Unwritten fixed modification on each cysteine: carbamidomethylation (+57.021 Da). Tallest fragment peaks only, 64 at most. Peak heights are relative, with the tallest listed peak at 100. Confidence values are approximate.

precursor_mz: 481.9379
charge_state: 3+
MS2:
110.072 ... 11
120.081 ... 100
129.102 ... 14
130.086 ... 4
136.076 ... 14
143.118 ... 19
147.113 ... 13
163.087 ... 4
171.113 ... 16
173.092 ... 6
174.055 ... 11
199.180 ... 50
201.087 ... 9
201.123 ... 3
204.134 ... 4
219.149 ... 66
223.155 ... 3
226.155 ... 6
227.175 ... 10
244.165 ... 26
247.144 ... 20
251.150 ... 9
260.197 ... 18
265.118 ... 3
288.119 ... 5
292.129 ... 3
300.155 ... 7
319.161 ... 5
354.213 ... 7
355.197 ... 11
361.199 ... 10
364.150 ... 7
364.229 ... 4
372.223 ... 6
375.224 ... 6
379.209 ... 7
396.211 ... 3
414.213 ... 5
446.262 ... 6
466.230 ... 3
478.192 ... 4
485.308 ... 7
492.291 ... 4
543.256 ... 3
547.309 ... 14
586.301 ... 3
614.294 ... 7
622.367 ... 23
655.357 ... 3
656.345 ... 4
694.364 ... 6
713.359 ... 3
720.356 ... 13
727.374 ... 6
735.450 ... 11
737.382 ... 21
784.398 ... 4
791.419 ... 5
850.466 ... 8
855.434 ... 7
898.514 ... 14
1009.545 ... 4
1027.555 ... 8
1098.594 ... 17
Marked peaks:
mz,ion
147.113,y1
244.165,y2
372.223,y3
485.308,y4
622.367,y5
735.450,y6
898.514,y7
1027.555,y8
1098.594,y9
247.144,b2
129.102,y1-H2O
130.086,y1-NH3
226.155,y2-H2O
354.213,y3-H2O
355.197,y3-NH3
1009.545,y8-H2O
219.149,a2
143.118,internal VA-CO
171.113,internal VA
173.092,internal AE-CO
201.087,internal AE
223.155,internal LH-CO
251.150,internal LH
300.155,internal VAE
364.150,internal AEY
379.209,internal HIQ
414.213,internal YLH
492.291,internal LHIQ
543.256,internal EYLH
110.072,imm H
120.081,imm F
136.076,imm Y
Possible sequences:
* VFVAEYLHIQPK	secure, 99%
PTMs: none | Monoisotopic mass: 1442.7922 Da | Bonds covered: 10 of 11 | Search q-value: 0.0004 | Protein's organism: Spodoptera frugiperda | Observed mass: 1442.792 Da

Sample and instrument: Species in the dataset: Spodoptera frugiperda and Trichoplusia ni. Conditions of this sample: strain: Sf21; material: cells; extract: tryptic peptides, high pH reversed-phase prefractionated; method: MaxQuant Andromeda peak list, HCD FTMS. Protease used: trypsin. Note that fragments of known charge are reported as if singly charged.